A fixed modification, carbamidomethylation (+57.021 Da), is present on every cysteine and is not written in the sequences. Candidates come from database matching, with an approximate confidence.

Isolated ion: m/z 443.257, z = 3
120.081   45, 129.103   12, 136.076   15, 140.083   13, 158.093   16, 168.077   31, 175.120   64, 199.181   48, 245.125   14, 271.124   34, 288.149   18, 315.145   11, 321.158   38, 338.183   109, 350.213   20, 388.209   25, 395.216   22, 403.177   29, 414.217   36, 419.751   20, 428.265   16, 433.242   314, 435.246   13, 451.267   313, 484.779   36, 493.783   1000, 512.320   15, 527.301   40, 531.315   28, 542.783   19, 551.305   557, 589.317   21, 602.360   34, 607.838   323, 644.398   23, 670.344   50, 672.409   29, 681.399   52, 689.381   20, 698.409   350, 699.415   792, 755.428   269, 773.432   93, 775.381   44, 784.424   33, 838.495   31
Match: IIDMRPGLVASR [99%]
Molecular formula: C57H102N18O16S | Calculated mass: 1326.7442 Da | Explained intensity: 60% | Protein match: Putative ubiquitin (BN1205_003330, B6KH70) | Position in protein: 40-51 | Measured neutral mass: 1326.749 Da | Stretches of unproven order: G7-S11
Interpreted peaks: 158.093 [y1-NH3], 175.120 [y1], 199.181 [a2], 245.125 [y2-NH3], 288.149 [internal MR], 350.213 [y7 2+], 403.177 [internal DMR], 419.751 [y8-NH3 2+], 428.265 [y8 2+], 484.779 [y9-H2O 2+], 493.783 [y9 2+], 542.783 [y10-NH3 2+], 551.305 [y10 2+], 602.360 [y6], 607.838 [y11 2+], 681.399 [y7-H2O], 699.415 [y7], 838.495 [y8-NH3]

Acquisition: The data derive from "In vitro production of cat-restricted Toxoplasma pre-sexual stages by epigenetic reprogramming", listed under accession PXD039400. Species in the dataset: Homo sapiens and Toxoplasma gondii RH. The sample: strain: RH AP2XII-1 mAID / AP2XI-2 mAID; material: infected human foreskin fibroblast cells; genotype: AP2XII-1 and AP2XI-2 conditional double knockdown (auxin-inducible degron); treatment: indole-3-acetic acid (AP2 depletion); time: 48 h; medium: DMEM with 10% fetal bovine serum. The protease here was trypsin. Measurements were performed with Q Exactive HF as the instrument.